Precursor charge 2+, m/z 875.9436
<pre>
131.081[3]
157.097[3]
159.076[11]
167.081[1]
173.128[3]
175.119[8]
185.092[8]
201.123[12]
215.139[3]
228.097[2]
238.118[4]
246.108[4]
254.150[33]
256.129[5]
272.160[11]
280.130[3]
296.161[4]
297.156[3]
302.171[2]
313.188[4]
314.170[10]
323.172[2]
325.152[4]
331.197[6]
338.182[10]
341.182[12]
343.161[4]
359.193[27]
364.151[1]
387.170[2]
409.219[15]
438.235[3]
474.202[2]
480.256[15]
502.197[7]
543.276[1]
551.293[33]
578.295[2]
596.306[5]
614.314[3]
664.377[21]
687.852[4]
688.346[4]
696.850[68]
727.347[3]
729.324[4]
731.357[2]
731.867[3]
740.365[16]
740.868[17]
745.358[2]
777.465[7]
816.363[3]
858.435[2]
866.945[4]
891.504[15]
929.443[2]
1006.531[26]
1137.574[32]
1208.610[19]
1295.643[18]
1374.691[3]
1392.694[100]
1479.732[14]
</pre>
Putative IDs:
- GTLSPSAMDNLIAAAYR [0.99]
PTMs: none | Formula: C75H123N21O25S | Calculated monoisotopic mass: 1749.8720 Da | Precursor mass error: +0.4 ppm | Backbone bonds with an ion: 15 of 16 | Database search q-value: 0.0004 | Protein: Photosystem I-associated linker protein CpcL (cpcL, P74625) | Protein's organism: Synechocystis sp. | Peptide ends: one end was not made by the enzyme | Stretches of unproven order: G1-T2
Assigned peaks: 131.081 = a2 | 157.097 = int(SP-CO) | 159.076 = b2 | 167.081 = int(SP-H2O) | 173.128 = int(LS-CO) | 175.119 = y1 | 185.092 = int(SP) | 201.123 = int(LS) | 215.139 = int(TL) | 238.118 = int(PSA-H2O) | 254.150 = b3-H2O | 256.129 = int(PSA) | 272.160 = b3 | 302.171 = int(TLS) | 331.197 = a4 | 338.182 = y2 | 341.182 = b4-H2O | 343.161 = int(DNL) | 359.193 = b4 | 387.170 = int(PSAM) | 409.219 = y3 | 438.235 = b5-H2O | 474.202 = int(MDNL) | 480.256 = y4 | 502.197 = int(PSAMD) | 543.276 = b6 | 551.293 = y5 | 596.306 = b7-H2O | 614.314 = b7 | 664.377 = y6 | 696.850 = y13(2+) | 727.347 = b8-H2O | 731.357 = y14-H2O(2+) | 740.365 = y14(2+) | 740.868 = y14(2+) isotope | 745.358 = b8 | 777.465 = y7 | 866.945 = p-H2O(2+) | 891.504 = y8 | 1006.531 = y9 | 1137.574 = y10 | 1208.610 = y11 | 1295.643 = y12 | 1374.691 = y13-H2O | 1392.694 = y13 | 1479.732 = y14

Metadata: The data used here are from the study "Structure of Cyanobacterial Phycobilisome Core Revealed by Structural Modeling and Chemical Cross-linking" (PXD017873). The sample is from Synechocystis sp. PCC 6803 substr. GT-S. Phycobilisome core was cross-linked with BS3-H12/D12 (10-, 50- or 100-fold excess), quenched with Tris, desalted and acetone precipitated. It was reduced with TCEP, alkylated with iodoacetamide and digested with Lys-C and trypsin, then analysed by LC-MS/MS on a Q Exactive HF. Sample conditions: treatment: BS3 chemical cross-linking. Cleaved with trypsin. Spectra from Q Exactive HF.